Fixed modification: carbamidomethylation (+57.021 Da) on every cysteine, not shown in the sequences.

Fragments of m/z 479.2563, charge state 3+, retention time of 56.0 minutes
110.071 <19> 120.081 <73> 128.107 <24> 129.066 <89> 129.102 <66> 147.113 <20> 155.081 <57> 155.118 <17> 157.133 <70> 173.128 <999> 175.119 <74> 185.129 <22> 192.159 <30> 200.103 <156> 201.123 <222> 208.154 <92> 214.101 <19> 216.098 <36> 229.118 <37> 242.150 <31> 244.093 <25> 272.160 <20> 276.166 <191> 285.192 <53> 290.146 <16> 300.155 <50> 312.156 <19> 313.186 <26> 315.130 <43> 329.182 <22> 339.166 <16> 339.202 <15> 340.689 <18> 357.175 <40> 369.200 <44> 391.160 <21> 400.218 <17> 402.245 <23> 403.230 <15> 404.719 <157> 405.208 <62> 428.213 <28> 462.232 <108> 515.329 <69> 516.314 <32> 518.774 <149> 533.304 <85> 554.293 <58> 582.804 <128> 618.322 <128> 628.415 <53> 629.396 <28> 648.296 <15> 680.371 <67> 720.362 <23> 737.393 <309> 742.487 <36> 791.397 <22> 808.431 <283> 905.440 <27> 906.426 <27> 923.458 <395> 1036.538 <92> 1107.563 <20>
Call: SLAGALN[+0.9840]AGFKETR
Conf.: very high, 99%
Mods: deamidation on N7 | Elemental formula: C62H102N18O21 | Theoretical neutral mass: 1434.7467 Da | Precursor mass error: +0.3 ppm | Protein: Glial fibrillary acidic protein (GFAP, P14136) | Order not fixed by the main ion series: S1-L2
Identified fragments: y1 +R = 175.119; y2 +T = 276.166; y3 +E = 405.208; y4 +K = 533.304; y5 +F = 680.371; y5 2+ = 340.689; y6 +G = 737.393; y6 2+ = 369.200; y7 +A = 808.431; y7 2+ = 404.719; y8 +N[+0.9840] = 923.458; y8 2+ = 462.232; y9 +L = 1036.538; y9 2+ = 518.774; y10 2+ +A = 554.293; y11 2+ +G = 582.804; y12 2+ +A = 618.322; b2 +SL = 201.123; b3 +A = 272.160; b4 +G = 329.182; b5 +A = 400.218; y6-NH3 = 720.362; y7-NH3 = 791.397; y8-H2O = 905.440; y8-NH3 = 906.426; a2 = 173.128; internal AG = 129.066; internal LA-CO = 157.133; internal LA = 185.129; internal AGA = 200.103; internal LN[+0.9840] = 229.118; internal LAG = 242.150; internal N[+0.9840]AG = 244.093; internal ALN[+0.9840] = 300.155; internal LAGA = 313.186; internal GALN[+0.9840] = 357.175; internal N[+0.9840]AGF = 391.160; imm. F = 120.081

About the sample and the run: The origin of the sample is Homo sapiens. Recorded for this sample: clinical group: histologically normal; time: adult; material: spinal cord; extract: basic reversed-phase peptide fractionation; method: basic reversed-phase fractionation, LTQ Orbitrap Elite; fraction: 12. Ions fragmented via HCD.